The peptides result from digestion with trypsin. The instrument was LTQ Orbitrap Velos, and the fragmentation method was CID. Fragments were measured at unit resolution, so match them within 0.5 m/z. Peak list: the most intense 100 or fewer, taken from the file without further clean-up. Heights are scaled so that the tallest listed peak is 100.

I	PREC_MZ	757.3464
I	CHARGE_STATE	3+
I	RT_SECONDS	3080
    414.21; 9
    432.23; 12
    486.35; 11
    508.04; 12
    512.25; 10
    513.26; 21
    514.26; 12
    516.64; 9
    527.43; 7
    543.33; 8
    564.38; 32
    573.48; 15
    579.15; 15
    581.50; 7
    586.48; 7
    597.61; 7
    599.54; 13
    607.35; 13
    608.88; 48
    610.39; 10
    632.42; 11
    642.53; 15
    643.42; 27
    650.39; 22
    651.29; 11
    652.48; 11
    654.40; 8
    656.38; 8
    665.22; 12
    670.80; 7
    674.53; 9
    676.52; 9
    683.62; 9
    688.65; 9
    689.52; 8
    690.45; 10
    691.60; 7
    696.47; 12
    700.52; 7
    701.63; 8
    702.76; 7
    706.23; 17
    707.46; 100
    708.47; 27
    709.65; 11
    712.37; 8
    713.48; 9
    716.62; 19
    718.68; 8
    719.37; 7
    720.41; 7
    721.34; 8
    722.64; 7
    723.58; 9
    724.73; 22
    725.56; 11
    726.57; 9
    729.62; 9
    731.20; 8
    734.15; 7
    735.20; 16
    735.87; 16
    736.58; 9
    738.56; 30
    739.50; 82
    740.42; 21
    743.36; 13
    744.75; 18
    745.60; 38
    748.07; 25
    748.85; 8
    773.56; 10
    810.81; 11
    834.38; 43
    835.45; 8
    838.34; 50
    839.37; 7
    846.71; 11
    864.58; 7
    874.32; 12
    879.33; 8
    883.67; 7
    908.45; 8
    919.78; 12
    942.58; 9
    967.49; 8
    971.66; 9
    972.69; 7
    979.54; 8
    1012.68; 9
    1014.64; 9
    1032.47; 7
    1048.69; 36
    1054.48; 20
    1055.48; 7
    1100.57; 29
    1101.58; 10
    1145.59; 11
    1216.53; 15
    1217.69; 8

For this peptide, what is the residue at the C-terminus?
R (arginine).

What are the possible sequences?
MPSAVGYQPTLASEMGAM[Oxidation]QER (confidence 0.99)

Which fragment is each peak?
432.23: y3 +QER
579.15: y4 +M[Oxidation]
650.39: y5 +A
707.46: y6 +G
838.34: y7 +M
967.49: y8 +E
1054.48: y9 +S
864.58: y15^2
942.58: y17^2 +VG
486.35: b5
543.33: b6 +G
706.23: b7 +Y
834.38: b8 +Q
1032.47: b10 +PT
1145.59: b11 +L
573.48: b11^2
1216.53: b12 +A
608.88: b12^2
810.81: b16^2
846.71: b17^2 +A
1048.69: b20^2 +M[Oxidation]QE
414.21: y3-18
564.38: b11-18^2
651.29: y5 13C
708.47: y6 13C
835.45: b8 13C
839.37: y7 13C
1055.48: y9 13C
1217.69: b12 13C

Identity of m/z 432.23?
m/z 432.23 is due to y3, that is, the last 3 residues (QER), charge 1+.

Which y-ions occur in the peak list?
y3, y4, y5, y6, y7, y8, y9, y15 and y17.

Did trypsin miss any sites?
The peptide contains none.